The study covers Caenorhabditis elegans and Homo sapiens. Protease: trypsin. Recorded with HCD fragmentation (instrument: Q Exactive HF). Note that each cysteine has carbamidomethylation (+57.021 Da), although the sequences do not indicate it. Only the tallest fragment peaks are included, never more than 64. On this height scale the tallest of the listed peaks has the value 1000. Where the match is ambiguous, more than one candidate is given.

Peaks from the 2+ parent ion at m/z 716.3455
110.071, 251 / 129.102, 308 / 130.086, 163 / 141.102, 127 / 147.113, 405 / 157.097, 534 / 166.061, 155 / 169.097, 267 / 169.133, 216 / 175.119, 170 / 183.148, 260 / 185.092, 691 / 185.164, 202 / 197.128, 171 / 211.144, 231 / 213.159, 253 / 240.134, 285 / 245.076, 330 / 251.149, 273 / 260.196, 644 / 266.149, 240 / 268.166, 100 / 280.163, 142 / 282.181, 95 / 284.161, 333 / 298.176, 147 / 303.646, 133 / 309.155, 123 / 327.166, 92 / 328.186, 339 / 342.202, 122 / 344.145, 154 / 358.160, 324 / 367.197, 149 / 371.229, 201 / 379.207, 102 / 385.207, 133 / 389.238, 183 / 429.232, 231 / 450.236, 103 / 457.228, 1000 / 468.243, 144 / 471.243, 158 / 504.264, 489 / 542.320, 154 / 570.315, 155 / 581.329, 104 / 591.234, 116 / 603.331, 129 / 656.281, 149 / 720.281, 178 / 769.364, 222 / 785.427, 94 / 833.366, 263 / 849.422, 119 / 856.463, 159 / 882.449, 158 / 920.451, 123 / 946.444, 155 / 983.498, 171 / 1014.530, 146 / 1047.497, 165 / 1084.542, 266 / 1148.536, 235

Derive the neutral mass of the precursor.
(m/z − 1.00728) × 2 = 1430.676 Da.

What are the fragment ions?
* 185.09 = b2
* 157.10 = a2
* 147.11 = y1
* 284.16 = b3
* 129.10 = y1-H2O
* 1084.54 = y9-CH4SO
* 833.37 = y6
* 110.07 = H immonium
* 266.15 = b3-H2O
* 1148.54 = b10
* 769.36 = y6-CH4SO
* 720.28 = y5
* 983.50 = b9-H2O
* 1047.50 = y8
* 130.09 = y1-NH3
* 882.45 = y7-CH4SO
* 946.44 = y7
* 367.20 = b4-H2O
* 656.28 = y5-CH4SO
* 298.18 = internal PVT
* 468.24 = b5-H2O
* 280.16 = internal PVT-H2O
* 385.21 = b4
* 591.23 = y4
* 581.33 = b6-H2O

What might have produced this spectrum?
SPVTTLLECM[Oxidation]HK (0.90)

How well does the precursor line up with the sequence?
The theoretical value, m/z 716.3522, yields a relative error of -9.3 ppm.